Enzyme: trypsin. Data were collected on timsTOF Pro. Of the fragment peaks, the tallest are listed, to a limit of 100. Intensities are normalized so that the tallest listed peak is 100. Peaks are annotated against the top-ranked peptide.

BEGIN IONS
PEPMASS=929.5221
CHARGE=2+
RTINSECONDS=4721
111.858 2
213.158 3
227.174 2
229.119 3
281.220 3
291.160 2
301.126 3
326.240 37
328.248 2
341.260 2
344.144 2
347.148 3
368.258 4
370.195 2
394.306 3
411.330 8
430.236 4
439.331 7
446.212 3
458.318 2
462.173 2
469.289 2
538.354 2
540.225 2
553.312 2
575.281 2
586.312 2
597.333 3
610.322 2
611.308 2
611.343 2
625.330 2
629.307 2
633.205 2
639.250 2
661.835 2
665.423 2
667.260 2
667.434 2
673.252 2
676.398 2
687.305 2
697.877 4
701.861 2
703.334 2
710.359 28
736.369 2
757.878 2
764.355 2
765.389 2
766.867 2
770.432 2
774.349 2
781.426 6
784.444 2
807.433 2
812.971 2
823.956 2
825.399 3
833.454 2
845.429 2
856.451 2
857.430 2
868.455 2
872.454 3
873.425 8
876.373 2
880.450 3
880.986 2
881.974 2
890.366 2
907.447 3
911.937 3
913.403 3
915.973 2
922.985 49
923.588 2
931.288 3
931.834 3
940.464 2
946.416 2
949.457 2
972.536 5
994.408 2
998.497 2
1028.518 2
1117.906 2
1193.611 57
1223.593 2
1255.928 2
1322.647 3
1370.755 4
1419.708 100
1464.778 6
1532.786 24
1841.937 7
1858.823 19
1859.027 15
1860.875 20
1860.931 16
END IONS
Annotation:
213.158	b2
227.174	LL internal
229.119	VE internal
326.240	b3
411.330	a4
439.331	b4
661.835	y12^2
665.423	b6
710.359	y13^2
781.426	y7
868.455	y8
1193.611	y11
1322.647	y12
1419.708	y13
1532.786	y14
Suggested sequence: VLLLPEPVESTGATLYR (fairly high, 90%)
Modified residues: none
Monoisotopic mass: 1857.0248 Da
Intensity explained: 47%
Order taken from the database: V1-L2, P7-E9, T11-R17